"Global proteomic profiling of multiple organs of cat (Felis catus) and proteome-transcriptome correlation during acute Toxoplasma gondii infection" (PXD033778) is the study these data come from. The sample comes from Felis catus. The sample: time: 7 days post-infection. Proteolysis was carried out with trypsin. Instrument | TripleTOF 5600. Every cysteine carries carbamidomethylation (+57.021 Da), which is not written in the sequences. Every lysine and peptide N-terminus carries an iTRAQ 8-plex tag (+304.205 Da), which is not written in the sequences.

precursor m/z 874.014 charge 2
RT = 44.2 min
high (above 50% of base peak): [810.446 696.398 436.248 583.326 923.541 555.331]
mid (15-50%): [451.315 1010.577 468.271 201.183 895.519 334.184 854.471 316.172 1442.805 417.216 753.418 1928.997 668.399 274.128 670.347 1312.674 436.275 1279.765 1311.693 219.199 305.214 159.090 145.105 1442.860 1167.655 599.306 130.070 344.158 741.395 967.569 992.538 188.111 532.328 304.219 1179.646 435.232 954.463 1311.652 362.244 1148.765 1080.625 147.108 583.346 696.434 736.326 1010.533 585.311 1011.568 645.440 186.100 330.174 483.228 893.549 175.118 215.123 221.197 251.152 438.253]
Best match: YMAAIILSEK - 0.99
Monoisotopic mass: 1746.0211 Da
Matched intensity: 18%
Cleavages seen: 9 of 9
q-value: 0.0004
Organism: Felis catus
Neutral mass: 1746.013 Da
Assigned peaks: 451.315 y1 +K; 893.549 y5; 1279.765 y9; 468.271 b1 +Y; 599.306 b2 +M; 670.347 b3 +A; 741.395 b4 +A; 854.471 b5 +I; 967.569 b6 +I; 1080.625 b7 +L; 1167.655 b8 +S